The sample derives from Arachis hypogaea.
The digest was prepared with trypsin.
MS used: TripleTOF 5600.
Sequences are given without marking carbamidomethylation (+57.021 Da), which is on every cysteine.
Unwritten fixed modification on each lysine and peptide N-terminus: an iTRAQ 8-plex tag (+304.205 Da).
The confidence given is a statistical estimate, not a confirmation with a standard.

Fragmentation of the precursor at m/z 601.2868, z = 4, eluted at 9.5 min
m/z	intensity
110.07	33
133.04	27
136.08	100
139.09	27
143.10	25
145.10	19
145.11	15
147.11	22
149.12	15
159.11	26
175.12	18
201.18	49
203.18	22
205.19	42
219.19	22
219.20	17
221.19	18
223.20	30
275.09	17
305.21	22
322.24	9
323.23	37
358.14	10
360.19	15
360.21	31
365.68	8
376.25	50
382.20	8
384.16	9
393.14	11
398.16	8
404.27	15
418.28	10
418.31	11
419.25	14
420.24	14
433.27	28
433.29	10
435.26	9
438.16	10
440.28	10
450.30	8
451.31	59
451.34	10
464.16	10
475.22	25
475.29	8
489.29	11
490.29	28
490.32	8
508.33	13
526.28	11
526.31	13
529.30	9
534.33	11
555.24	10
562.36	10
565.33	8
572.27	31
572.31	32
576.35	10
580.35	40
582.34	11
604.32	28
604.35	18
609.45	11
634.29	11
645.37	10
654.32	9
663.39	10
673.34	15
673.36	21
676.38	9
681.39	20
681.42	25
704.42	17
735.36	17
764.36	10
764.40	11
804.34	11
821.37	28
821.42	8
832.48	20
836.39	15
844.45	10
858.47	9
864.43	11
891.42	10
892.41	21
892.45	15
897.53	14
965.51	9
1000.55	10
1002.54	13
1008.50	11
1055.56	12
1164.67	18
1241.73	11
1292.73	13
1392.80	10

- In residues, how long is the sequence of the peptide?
  17 residues.

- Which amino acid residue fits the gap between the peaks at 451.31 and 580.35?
  Observed difference: 129.04. Matching residue: glutamate (E). Residue mass: 129.04.

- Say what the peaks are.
  451.31: y1+
580.35: y2+
681.42: y3+
844.45: y4+
1002.54: y6+
376.25: b1+
433.27: b2+
490.29: b3+
604.32: b4+
764.36: b5+
821.37: b6+
892.41: b7+
562.36: y2-H2O+
663.39: y3-H2O+
1055.56: y7-H2O+
804.34: b6-NH3+
133.04: imm. C(cam)
136.08: imm. Y

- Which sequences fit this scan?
  AGGNCGACNYAGTYTEK (confidence 99%)

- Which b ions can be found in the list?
  b1, b2, b3, b4, b5, b6 and b7.